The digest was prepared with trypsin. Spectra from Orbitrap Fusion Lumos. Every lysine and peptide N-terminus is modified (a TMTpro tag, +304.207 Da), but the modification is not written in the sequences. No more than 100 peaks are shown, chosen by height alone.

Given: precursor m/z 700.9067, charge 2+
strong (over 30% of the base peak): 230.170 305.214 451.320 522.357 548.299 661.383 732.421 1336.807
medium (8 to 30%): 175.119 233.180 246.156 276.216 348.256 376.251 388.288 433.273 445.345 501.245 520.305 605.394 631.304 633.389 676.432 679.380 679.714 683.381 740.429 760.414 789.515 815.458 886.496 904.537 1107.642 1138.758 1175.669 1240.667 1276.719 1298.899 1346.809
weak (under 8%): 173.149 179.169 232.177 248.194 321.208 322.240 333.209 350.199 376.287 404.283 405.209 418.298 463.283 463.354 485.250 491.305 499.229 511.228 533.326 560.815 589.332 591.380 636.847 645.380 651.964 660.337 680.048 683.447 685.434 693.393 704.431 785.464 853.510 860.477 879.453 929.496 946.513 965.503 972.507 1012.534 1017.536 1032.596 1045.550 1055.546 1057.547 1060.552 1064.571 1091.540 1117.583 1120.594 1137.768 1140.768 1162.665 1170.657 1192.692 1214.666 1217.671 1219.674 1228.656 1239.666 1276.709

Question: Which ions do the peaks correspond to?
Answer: y1 +K = 451.320, y2 +A = 522.357, y4 +AM[+15.9949] = 740.429, y5 +I = 853.510, b1 +Q = 433.273, b2 +D = 548.299, b3 +I = 661.383, b4 +A = 732.421, b5 +M[+15.9949] = 879.453, y3-CH4SO = 605.394, y4-CH4SO = 676.432, y5-CH4SO = 789.515, y6-CH4SO = 904.537, b5-CH4SO = 815.458, b6-CH4SO = 886.496, a2 = 520.305, a3 = 633.389, cleaved tag = 305.214

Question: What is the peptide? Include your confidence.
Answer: QDIAM[+15.9949]AK
Reliability: firm